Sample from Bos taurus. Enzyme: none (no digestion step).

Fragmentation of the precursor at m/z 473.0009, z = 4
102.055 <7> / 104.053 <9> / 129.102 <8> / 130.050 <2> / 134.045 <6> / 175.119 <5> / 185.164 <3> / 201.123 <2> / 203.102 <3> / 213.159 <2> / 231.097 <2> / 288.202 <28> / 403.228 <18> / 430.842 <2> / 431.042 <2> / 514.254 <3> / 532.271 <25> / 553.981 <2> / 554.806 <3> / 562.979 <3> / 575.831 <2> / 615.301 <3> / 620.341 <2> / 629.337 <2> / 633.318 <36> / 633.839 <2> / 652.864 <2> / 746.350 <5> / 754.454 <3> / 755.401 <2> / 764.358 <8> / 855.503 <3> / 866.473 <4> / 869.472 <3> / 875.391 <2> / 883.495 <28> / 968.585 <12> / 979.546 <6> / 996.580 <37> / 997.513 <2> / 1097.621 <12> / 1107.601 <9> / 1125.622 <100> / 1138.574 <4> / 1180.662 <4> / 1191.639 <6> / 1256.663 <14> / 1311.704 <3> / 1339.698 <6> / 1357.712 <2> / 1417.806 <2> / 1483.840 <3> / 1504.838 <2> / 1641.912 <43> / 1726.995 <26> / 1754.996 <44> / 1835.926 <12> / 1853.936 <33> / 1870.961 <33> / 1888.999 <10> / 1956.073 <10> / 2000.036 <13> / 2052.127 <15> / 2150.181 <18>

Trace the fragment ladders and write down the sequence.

With a charge of 4+, the precursor at m/z 473.0009 amounts to 1887.974 Da as a neutral molecule.

Reading the y ions from the C-terminus, with water plus a proton (19.018) as the start:
y1 175.119: +156.101 = R
y2 288.202: +113.083 = L/I
y3 403.228: +115.026 = D
y4 532.271: +129.043 = E
y5 633.318: +101.047 = T
y6 764.358: +131.040 = M
MH+ - last y ion: 1124.62 = an open gap

b ions in order from the N-terminus, measured from a proton (1.007):
b ion 754.454: +753.447 = an open gap
b ion 883.495: +129.041 = E
b ion 996.580: +113.085 = L/I
b ion 1125.622: +129.042 = E
b ion 1256.663: +131.041 = M
b ion 1357.712: +101.049 = T

Reading, N- to C-terminus: {753.447}ELEMTEDLR (unresolved stretches are given as masses). Any L could be I.

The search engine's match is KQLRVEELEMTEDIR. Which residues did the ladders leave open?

753.447 = KQLRVE (calculated 753.450)
The peptide's calculated mass is 1887.972 Da.

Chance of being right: 99%
Fragment annotation:
102.06 E immonium
104.05 M immonium
175.12 y1
203.10 internal TE-CO
231.10 internal TE
288.20 y2
403.23 y3
532.27 y4
554.81 b9-NH3²⁺
633.32 y5
746.35 y6-H2O
754.45 b6
764.36 y6
855.50 a7
866.47 b7-NH3
875.39 y7-H2O
883.50 b7
968.59 a8
979.55 b8-NH3
996.58 b8
1097.62 a9
1125.62 b9
1256.66 b10
1339.70 b11-H2O
1357.71 b11